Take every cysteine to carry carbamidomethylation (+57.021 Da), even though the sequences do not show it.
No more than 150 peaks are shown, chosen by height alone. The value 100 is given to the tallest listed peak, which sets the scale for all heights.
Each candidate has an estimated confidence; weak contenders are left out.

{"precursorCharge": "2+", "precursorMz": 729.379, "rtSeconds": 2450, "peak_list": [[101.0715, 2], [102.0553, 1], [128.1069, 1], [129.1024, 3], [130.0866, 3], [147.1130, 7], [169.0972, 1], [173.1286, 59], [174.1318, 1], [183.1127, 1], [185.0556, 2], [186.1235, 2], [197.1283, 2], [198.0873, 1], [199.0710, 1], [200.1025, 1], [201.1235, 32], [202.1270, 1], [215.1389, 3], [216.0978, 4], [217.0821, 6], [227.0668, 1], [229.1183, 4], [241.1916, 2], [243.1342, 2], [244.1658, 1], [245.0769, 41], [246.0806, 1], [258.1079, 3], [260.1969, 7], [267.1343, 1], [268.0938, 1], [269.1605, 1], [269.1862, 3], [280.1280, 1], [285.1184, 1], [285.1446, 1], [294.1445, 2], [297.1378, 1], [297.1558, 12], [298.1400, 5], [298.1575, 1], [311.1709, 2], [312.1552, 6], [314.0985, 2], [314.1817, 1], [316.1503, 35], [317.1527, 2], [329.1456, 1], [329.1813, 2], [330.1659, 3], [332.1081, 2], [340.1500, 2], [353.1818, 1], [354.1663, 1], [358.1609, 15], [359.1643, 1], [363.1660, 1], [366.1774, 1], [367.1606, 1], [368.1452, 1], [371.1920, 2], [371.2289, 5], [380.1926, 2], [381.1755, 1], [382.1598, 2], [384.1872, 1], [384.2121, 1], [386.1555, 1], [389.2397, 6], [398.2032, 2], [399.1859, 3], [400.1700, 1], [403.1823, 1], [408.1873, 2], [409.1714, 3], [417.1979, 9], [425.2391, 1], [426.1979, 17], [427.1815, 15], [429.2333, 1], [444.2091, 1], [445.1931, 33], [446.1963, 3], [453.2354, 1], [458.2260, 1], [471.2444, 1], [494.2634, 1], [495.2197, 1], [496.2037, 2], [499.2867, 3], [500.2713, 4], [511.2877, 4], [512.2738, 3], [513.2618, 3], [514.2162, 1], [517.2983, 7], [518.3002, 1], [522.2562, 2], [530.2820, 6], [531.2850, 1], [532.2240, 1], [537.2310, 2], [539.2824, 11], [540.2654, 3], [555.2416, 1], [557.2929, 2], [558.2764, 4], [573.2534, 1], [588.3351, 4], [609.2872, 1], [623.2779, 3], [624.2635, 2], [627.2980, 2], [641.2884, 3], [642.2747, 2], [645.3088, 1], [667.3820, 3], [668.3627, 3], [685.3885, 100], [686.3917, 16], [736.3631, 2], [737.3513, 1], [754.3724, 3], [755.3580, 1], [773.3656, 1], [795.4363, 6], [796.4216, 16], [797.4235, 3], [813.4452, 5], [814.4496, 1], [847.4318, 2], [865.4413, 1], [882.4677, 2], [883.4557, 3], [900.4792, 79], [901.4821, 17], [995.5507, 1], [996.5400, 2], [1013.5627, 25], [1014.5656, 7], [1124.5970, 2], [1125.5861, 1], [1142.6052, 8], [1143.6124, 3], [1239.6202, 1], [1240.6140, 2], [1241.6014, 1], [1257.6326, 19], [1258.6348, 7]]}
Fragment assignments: 147.1130: y1, 260.1969: y2, 389.2397: y3, 517.2983: y4, 588.3351: y5, 685.3885: y6, 813.4452: y7, 900.4792: y8, 1013.5627: y9, 1142.6052: y10, 1257.6326: y11, 201.1235: b2, 316.1503: b3, 445.1931: b4, 558.2764: b5, 645.3088: b6, 773.3656: b7, 129.1024: y1-H2O, 130.0866: y1-NH3, 371.2289: y3-H2O, 499.2867: y4-H2O, 500.2713: y4-NH3, 667.3820: y6-H2O, 668.3627: y6-NH3, 795.4363: y7-H2O, 796.4216: y7-NH3, 882.4677: y8-H2O, 883.4557: y8-NH3, 995.5507: y9-H2O, 996.5400: y9-NH3, 1124.5970: y10-H2O, 1125.5861: y10-NH3, 1239.6202: y11-H2O, 1240.6140: y11-NH3, 183.1127: b2-H2O, 298.1400: b3-H2O, 427.1815: b4-H2O, 540.2654: b5-H2O, 627.2980: b6-H2O, 755.3580: b7-H2O, 173.1286: a2, 417.1979: a4, 530.2820: a5, 169.0972: internal PA, 198.0873: internal SQ-H2O, 200.1025: internal AQ, 215.1389: internal EI-CO, 216.0978: internal SQ, 217.0821: internal DE-CO, 227.0668: internal DE-H2O, 229.1183: internal LD, 243.1342: internal EI, 245.0769: internal DE, 258.1079: internal QE, 297.1558: internal QPA, 311.1709: internal ISQ-H2O, 312.1552: internal EIS-H2O, 329.1456: internal AQE, 329.1813: internal ISQ, 330.1659: internal EIS, 340.1500: internal LDE-H2O, 353.1818: internal QEL-H2O, 358.1609: internal LDE, 371.1920: internal QEL, 384.1872: internal SQPA, 426.1979: internal PAQE, 458.2260: internal EISQ, 471.2444: internal LDEI, 539.2824: internal PAQEL, 101.0715: imm Q, 102.0553: imm E, 174.1318: a2 isotope, 202.1270: b2 isotope, 246.0806: internal DE isotope, 298.1575: internal QPA isotope, 317.1527: b3 isotope, 359.1643: internal LDE isotope, 446.1963: b4 isotope, 518.3002: y4 isotope, 531.2850: a5 isotope, 686.3917: y6 isotope, 797.4235: y7-NH3 isotope, 814.4496: y7 isotope, 901.4821: y8 isotope, 1014.5656: y9 isotope, 1143.6124: y10 isotope, 1258.6348: y11 isotope
Leading candidate: SLDEISQPAQELK
How sure: 99%
Mods: none
Calculated mass: 1456.7409 Da
Bond coverage: 11 of 12
Source protein: Collagen alpha-3(VI) chain (COL6A3, P12111)
Protein positions: 561-573
Protein's organism: Homo sapiens
Order not fixed by the main ion series: S1-L2

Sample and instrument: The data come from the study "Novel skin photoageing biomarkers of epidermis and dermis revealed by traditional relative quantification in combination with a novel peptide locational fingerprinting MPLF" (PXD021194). This one is from Homo sapiens. For digestion, trypsin was used. Instrument = Q Exactive.